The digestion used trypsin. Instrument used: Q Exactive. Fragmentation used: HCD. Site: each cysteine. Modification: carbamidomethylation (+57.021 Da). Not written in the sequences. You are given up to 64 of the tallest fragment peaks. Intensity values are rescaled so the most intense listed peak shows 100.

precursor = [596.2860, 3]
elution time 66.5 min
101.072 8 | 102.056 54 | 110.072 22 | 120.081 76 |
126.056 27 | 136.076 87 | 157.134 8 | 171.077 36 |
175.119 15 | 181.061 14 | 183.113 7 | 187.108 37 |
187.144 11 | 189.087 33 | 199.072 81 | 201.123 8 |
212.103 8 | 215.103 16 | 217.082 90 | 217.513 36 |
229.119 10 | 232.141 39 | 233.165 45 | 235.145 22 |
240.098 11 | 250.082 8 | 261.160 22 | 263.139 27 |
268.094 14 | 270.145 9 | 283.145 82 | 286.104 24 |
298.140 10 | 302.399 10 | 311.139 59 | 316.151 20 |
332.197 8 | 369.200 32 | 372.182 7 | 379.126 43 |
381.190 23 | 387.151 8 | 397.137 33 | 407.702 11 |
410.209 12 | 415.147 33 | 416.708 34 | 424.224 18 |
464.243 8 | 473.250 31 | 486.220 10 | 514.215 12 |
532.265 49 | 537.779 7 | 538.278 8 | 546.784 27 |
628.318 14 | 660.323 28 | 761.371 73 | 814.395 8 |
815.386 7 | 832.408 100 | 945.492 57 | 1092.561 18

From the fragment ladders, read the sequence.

The precursor has m/z 596.2860 and charge 3+, which gives a neutral mass of 1785.836 Da.

Start at 19.018 (water plus a proton) and follow the y series from the C-terminus:
y1 175.119: +156.101 = R
y2 232.141: +57.022 = G
y3 369.200: +137.059 = H
y4 532.265: +163.065 = Y
y5 660.323: +128.058 = Q
y6 761.371: +101.048 = T
y7 832.408: +71.037 = A
y8 945.492: +113.084 = L/I
y9 1092.561: +147.069 = F
Gap from the last y ion to MH+: 694.28 = a gap of unknown composition

Combined: [694.28 Da]FLATQYHGR. These steps give only the mass of each gap. L is written for L/I.

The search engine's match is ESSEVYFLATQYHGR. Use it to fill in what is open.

Gap 694.28 -> ESSEVY (694.281)
Whole peptide: calculated 1785.832 Da, measured 1785.836.

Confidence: 0.99
Fragment annotation:
101.072  Q immonium
102.056  a1
110.072  H immonium
120.081  F immonium
136.076  Y immonium
175.119  y1
189.087  a2
199.072  b2-H2O
201.123  int. EV-CO
217.082  b2
229.119  int. EV
232.141  y2
233.165  int. FL-CO
235.145  int. VY-CO
261.160  int. FL
263.139  int. VY
283.145  int. YF-CO
286.104  b3-H2O
298.140  int. SEV-H2O
311.139  int. YF
316.151  int. SEV
332.197  int. FLA
369.200  y3
372.182  y6-H2O++
381.190  y6++
407.702  y7-H2O++
410.209  int. VYF
415.147  b4-H2O
416.708  y7++
424.224  int. YFL
464.243  y8-H2O++
473.250  y8++
514.215  b5-H2O
532.265  y4
537.779  y9-H2O++
538.278  y9-H2O++ isotope
546.784  y9++
628.318  y10++
660.323  y5
761.371  y6
814.395  y7-H2O
815.386  y7-NH3
832.408  y7
945.492  y8
1092.561  y9